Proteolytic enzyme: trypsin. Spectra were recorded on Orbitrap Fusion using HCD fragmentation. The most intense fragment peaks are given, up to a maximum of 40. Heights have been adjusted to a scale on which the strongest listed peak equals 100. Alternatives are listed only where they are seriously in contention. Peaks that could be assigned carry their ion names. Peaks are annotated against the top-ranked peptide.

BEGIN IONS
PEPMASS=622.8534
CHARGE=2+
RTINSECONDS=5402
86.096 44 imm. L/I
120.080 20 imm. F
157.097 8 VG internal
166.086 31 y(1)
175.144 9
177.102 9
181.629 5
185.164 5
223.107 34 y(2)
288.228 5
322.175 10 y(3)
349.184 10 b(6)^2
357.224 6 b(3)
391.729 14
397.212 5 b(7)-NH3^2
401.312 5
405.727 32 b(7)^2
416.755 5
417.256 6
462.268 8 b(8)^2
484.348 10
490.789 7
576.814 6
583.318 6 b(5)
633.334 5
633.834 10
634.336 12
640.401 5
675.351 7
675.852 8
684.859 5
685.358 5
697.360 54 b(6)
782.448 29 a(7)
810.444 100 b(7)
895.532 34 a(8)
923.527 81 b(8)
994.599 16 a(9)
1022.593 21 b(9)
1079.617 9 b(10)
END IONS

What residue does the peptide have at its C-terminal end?
F (phenylalanine).

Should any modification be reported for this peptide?
No reportable modification.

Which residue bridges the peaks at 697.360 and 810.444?
They sit 113.084 apart, and that matches leucine or isoleucine (L/I) (residue mass 113.084).

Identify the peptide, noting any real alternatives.
TRVPENIIVGF
Estimated probability: 99%

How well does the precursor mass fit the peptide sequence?
The expected m/z is 622.8535, making the error -0.2 ppm.